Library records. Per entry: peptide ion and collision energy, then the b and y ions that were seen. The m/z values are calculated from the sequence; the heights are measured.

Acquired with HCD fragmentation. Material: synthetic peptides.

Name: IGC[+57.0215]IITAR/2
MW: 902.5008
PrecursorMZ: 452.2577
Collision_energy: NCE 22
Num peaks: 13
171.11 24 b2
175.12 4 y1
246.16 8 y2
331.14 67 b3
347.20 39 y3
367.20 82 y6^2
395.72 6 y7^2
444.23 21 b4
460.29 99 y4
557.31 6 b5
573.37 70 y5
733.40 43 y6
790.42 100 y7

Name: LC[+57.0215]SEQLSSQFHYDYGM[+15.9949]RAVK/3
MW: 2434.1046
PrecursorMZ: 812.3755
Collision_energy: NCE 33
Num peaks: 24
147.11 10 y1
274.12 100 b2
317.22 5 y3
361.15 15 b3
420.72 4 y7^2
473.32 8 y4
490.20 10 b4
618.26 13 b5
628.30 11 y10^2
677.38 15 y6
701.83 14 y11^2
765.86 3 y12^2
809.38 21 y13^2
840.44 46 y7
852.89 65 y14^2
909.44 62 y15^2
955.47 23 y8
973.46 26 y16^2
1037.99 23 y17^2
1081.50 89 y18^2
1118.53 31 y9
1161.52 16 y19^2
1255.59 21 y10
1402.66 10 y11

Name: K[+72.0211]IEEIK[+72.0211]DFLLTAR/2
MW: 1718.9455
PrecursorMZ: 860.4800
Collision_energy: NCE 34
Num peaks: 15
175.12 57 y1
246.16 10 y2
314.21 39 b2
347.20 19 y3
443.25 21 b3
460.29 16 y4
572.29 15 b4
573.37 11 y5
720.44 38 y6
835.47 35 y7
1035.58 73 y8
1148.67 34 y9
1277.71 39 y10
1406.75 100 y11
1519.84 8 y12

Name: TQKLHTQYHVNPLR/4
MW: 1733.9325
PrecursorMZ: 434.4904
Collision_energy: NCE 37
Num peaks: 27
175.12 56 y1
193.13 11 y3^2
230.11 29 b2
237.14 4 b6^3
288.20 13 y2
355.20 1 b6^2
385.26 100 y3
419.23 3 b7^2
422.22 8 y10^3
449.75 6 y7^2
471.29 3 b4
499.30 85 y4
500.76 3 b8^2
502.62 1 y12^3
564.30 10 y9^2
569.29 4 b9^2
598.37 51 y5
608.35 5 b5
632.83 8 y10^2
689.37 3 y11^2
735.43 22 y6
837.46 2 b7
898.49 13 y7
1000.52 2 b8
1026.55 7 y8
1127.60 7 y9
1137.58 1 b9

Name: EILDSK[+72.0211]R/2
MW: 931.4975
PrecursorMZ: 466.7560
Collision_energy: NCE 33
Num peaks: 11
175.12 19 y1
243.13 11 b2
289.15 1 y4^2
345.69 3 y5^2
375.24 7 y2
462.27 67 y3
558.28 1 b5
577.29 100 y4
690.38 91 y5
758.39 1 b6
803.46 2 y6

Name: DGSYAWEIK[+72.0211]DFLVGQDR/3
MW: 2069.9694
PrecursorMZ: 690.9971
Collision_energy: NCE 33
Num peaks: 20
173.06 9 b2
175.12 27 y1
260.09 11 b3
290.15 5 y2
418.20 7 y3
423.15 4 b4
475.23 96 y4
494.19 10 b5
574.29 100 y5
575.30 26 y9^2
680.27 6 b6
687.38 36 y6
809.31 9 b7
834.45 25 y7
891.42 3 b15^2
922.39 6 b8
949.47 40 y8
1149.59 16 y9
1237.54 7 b10
1262.67 6 y10